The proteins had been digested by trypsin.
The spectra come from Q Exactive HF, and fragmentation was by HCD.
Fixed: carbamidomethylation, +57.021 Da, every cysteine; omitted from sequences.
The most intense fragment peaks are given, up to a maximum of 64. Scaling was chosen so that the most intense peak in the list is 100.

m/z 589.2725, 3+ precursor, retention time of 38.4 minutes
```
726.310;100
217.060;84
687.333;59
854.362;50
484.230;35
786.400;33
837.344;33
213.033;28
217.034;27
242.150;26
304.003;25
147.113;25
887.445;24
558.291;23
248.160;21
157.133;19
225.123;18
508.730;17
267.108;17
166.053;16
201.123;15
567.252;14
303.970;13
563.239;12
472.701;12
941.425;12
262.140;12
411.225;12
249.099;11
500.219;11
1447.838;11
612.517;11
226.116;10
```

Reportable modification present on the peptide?
None to report.

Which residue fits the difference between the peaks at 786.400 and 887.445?
Spacing 101.045 -> threonine (T), residue mass 101.048.

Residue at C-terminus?
Lysine, i.e. K.

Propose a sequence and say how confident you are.
  EHEGPQSNTVEFYTK - 0.99

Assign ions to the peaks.
  147.113 y1+
  248.160 y2+
  411.225 y3+
  558.291 y4+
  687.333 y5+
  786.400 y6+
  887.445 y7+
  267.108 b2+
  249.099 b2-H2O+